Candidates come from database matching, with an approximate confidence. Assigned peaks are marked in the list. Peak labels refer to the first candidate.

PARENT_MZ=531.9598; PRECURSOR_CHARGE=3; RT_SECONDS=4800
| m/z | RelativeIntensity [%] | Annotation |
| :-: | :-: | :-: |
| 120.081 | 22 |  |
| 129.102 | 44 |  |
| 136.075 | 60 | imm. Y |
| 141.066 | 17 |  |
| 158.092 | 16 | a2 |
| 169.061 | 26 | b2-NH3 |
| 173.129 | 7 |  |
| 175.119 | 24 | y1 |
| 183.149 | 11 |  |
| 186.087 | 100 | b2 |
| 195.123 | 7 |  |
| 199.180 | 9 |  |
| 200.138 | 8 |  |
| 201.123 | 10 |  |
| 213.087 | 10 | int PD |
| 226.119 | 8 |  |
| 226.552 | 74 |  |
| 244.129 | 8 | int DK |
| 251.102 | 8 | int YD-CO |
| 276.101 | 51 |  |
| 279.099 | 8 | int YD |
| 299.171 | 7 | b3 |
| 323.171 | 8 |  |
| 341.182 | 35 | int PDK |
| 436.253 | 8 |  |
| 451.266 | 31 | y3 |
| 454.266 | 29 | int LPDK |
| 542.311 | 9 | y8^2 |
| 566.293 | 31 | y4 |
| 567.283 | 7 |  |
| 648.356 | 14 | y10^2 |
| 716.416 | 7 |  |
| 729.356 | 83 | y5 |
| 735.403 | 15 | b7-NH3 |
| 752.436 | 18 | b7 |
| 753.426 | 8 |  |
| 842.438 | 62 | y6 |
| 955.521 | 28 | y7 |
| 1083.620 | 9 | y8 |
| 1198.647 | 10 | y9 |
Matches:
  ANLPDKIIYDYLR [high]
Elemental formula: C74H116N18O21
Calculated monoisotopic mass: 1592.8562 Da
Error: +0.8 ppm
Matched intensity: 68%
Bonds covered: 10 of 12
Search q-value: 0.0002
Protein match: GGDEF domain-containing protein (CBS1_02110, A0ABX5QQD4)
Neutral mass: 1592.858 Da
Residues the ladder does not order: A1-N2, Y11-L12

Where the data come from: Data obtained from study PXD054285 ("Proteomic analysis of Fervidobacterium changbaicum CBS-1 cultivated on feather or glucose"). The sample was sourced from Fervidobacterium changbaicum. Sample conditions: strain: CBS-1; genome: CP026721. Enzyme: trypsin. Instrument | Orbitrap Exploris 480.